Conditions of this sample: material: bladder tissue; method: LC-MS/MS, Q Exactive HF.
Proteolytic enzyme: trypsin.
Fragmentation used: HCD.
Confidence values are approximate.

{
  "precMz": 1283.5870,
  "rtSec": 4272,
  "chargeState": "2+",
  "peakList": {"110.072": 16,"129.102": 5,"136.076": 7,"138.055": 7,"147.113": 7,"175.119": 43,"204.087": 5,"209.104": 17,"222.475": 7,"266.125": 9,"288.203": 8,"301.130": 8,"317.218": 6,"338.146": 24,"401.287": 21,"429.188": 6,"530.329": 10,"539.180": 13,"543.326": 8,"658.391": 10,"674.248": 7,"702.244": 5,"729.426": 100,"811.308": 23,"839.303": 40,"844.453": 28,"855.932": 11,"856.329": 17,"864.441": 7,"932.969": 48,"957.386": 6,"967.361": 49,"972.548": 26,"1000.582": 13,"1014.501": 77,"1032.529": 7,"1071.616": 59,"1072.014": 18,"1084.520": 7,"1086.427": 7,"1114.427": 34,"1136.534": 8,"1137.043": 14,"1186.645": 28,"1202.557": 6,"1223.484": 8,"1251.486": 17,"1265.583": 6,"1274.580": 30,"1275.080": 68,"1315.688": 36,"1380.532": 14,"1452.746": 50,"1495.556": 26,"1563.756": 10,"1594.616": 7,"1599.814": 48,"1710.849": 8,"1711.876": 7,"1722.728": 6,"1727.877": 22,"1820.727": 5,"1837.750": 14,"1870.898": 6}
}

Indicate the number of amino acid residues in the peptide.
Length: 20 residues.

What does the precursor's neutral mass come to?
Mass (neutral) 2565.159 Da, computed as (m/z − 1.00728) × 2.

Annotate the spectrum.
110.072 = immonium H | 136.076 = immonium Y | 175.119 = y1 | 266.125 = internal HQ | 288.203 = y2 | 301.130 = internal YH | 401.287 = y3 | 429.188 = internal YHQ | 530.329 = y4 | 539.180 = b4 | 658.391 = y5 | 674.248 = a5 | 702.244 = b5 | 729.426 = y6 | 811.308 = a6 | 839.303 = b6 | 844.453 = y7 | 855.932 = y14-NH3++ | 864.441 = y14++ | 932.969 = y15++ | 967.361 = b7 | 972.548 = y8 | 1014.501 = y16++ | 1071.616 = y9 | 1072.014 = y17++ | 1114.427 = b8 | 1136.534 = y18++ | 1137.043 = y18++ isotope | 1186.645 = y10 | 1251.486 = b9 | 1274.580 = prec-H2O++ | 1275.080 = prec-NH3++ | 1315.688 = y11 | 1380.532 = b10 | 1452.746 = y12 | 1495.556 = b11 | 1594.616 = b12 | 1599.814 = y13 | 1710.849 = y14-NH3 | 1722.728 = b13 | 1727.877 = y14 | 1820.727 = b14-NH3 | 1837.750 = b14

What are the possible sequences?
YMEDYHQFHEDVKDAQELLR (0.99)

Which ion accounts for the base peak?
Peak at m/z 729.426, assigned y6: the last 6 residues (AQELLR), charge 1+.

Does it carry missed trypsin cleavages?
Yes; the enzyme missed 1, after K13.

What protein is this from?
Periplakin (PPL, O60437), residues 318 to 337.